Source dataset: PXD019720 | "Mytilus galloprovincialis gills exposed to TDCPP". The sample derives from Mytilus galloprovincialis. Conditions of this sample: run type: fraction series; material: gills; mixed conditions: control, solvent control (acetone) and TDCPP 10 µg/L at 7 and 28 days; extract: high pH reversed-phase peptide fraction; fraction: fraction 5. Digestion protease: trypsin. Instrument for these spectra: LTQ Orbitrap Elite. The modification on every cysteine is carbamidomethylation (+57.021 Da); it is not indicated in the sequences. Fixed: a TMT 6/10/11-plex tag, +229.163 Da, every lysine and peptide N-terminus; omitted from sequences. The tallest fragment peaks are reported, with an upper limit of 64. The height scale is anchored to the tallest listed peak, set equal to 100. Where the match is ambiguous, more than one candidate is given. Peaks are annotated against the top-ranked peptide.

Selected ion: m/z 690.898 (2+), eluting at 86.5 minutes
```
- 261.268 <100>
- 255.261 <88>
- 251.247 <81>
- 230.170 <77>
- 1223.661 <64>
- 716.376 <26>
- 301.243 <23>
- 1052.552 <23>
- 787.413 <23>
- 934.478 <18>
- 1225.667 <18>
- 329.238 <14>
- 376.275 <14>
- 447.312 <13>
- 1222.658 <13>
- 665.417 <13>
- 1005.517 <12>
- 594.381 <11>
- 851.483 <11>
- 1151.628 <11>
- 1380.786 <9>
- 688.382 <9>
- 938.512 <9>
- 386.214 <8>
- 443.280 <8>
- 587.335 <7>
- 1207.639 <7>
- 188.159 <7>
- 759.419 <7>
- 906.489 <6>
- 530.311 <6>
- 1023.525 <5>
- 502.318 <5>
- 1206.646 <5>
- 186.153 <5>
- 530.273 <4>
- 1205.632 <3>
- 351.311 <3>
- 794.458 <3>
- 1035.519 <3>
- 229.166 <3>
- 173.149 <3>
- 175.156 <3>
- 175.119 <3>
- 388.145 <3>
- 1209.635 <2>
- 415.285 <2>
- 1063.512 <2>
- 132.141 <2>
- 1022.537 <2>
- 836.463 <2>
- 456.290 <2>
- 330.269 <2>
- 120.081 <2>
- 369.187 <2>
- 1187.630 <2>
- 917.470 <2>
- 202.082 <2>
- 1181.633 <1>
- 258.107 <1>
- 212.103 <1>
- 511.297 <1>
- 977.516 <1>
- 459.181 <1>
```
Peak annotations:
| m/z | ion |
|---|---|
| 120.081 | immonium F |
| 230.170 | cleaved tag |
| 258.107 | int. GEA |
| 301.243 | a1 |
| 329.238 | b1 |
| 376.275 | y1 |
| 388.145 | int. NSGE |
| 415.285 | a2 |
| 443.280 | b2 |
| 447.312 | y2 |
| 502.318 | a3 |
| 530.311 | b3 |
| 587.335 | b4 |
| 594.381 | y3 |
| 665.417 | y4 |
| 688.382 | a5 |
| 716.376 | b5 |
| 759.419 | a6 |
| 787.413 | b6 |
| 794.458 | y5 |
| 851.483 | y6 |
| 906.489 | a7 |
| 934.478 | b7 |
| 938.512 | y7 |
| 1005.517 | b8 |
| 1052.552 | y8 |
| 1380.786 | prec |
Suggested sequence: VNSGEAFAK [confident]
Modifications: only the fixed ones
Elemental formula: C56[13C]8H103N13[15N]2O18
Theoretical neutral mass: 1379.7815 Da
Share of listed intensity explained: 43%
Cleavages seen: 8 of 8
Neutral mass: 1379.781 Da